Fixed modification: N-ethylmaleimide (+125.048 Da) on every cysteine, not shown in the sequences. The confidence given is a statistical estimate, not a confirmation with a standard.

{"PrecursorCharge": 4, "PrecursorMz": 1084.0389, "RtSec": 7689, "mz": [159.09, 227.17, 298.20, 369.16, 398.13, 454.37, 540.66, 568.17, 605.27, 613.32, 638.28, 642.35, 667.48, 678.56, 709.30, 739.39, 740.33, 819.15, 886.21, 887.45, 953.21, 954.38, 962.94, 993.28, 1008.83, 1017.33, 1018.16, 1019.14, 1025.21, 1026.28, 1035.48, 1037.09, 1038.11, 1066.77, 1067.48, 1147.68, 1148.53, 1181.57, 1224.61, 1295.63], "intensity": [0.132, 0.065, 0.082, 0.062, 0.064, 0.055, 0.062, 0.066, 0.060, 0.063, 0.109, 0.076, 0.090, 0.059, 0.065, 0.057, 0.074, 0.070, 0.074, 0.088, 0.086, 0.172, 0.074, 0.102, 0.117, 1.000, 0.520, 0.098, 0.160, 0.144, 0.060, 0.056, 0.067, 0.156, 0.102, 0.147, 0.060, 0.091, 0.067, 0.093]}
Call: unknown
Neutral mass: 4332.126 Da

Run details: The study's record names Homo sapiens and Mus musculus. Peptides were generated by digestion with trypsin. MS2 spectra: HCD, acquired on Orbitrap Fusion Lumos. MS2 resolution: low (0.5 m/z tolerance).